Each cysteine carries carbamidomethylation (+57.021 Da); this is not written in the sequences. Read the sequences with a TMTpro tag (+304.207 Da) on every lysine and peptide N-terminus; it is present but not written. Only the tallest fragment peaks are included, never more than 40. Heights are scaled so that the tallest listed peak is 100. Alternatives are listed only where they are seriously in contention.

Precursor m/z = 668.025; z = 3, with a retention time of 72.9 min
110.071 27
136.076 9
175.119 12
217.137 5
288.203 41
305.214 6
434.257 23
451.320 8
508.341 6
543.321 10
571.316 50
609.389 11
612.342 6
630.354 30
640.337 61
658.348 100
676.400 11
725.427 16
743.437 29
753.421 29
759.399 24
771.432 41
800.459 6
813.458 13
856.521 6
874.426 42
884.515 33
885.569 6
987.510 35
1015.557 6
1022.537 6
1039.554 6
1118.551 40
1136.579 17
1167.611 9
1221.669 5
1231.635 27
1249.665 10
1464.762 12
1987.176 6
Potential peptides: {"EHSILMIDEINDIR": "99%"}
Matched intensity: 81% | Bond coverage: 11 of 13 | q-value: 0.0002 | Stretches of unproven order: I10-D12
Peak annotations: 175.119 is y1, 288.203 is y2, 630.354 is y5, 759.399 is y6, 874.426 is y7, 987.510 is y8, 1118.551 is y9, 1231.635 is y10, 434.257 is b1, 571.316 is b2, 658.348 is b3, 771.432 is b4, 884.515 is b5, 1015.557 is b6, 612.342 is y5-H2O, 640.337 is b3-H2O, 753.421 is b4-H2O, 543.321 is a2, 743.437 is a4, 856.521 is a5, 110.071 is immonium H, 305.214 is whole tag

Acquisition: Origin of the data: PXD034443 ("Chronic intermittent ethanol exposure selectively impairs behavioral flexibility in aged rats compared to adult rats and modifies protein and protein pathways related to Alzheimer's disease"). Taxon: Rattus norvegicus. Recorded for this sample: material: hippocampus; time: young adult (8 weeks old at start); tmt mix: ethanol gavage and water gavage rats; fraction: 17. Digestion of the proteins employed trypsin. Analysis was carried out on Q Exactive HF.